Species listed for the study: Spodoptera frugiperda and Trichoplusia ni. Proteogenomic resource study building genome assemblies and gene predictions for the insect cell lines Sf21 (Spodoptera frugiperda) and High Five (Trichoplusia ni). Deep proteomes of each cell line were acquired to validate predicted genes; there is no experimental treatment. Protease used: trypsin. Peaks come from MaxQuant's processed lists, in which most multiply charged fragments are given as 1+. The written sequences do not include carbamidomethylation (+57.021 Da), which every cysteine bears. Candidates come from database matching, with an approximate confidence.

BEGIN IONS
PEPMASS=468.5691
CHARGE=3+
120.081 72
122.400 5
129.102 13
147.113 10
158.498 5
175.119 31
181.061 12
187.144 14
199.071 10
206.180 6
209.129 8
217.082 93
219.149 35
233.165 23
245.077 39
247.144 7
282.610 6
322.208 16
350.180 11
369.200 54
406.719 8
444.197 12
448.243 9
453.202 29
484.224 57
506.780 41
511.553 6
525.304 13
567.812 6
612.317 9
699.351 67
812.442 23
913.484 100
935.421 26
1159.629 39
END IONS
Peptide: DEFVTLSKN(+0.98)GHR
Estimated confidence: 0.99
Intensity explained: 76%
Bonds covered: 9 of 11
Source protein: Trifunctional enzyme subunit alpha, mitochondrial (LOC113493488, A0A7E5VG73)
Position in protein: 111-122
Measured neutral mass: 1402.685 Da
Order not fixed by the main ion series: D1-E2, G10-H11
Explained peaks: 120.081 -> imm F | 175.119 -> y1 | 217.082 -> a2 | 219.149 -> FV-28 internal | 245.077 -> b2 | 247.144 -> FV internal | 350.180 -> y6(2+) | 369.200 -> y3 | 406.719 -> y7(2+) | 448.243 -> y8-18(2+) | 484.224 -> y4 | 506.780 -> y9(2+) | 612.317 -> y5 | 699.351 -> y6 | 812.442 -> y7 | 913.484 -> y8 | 1159.629 -> y10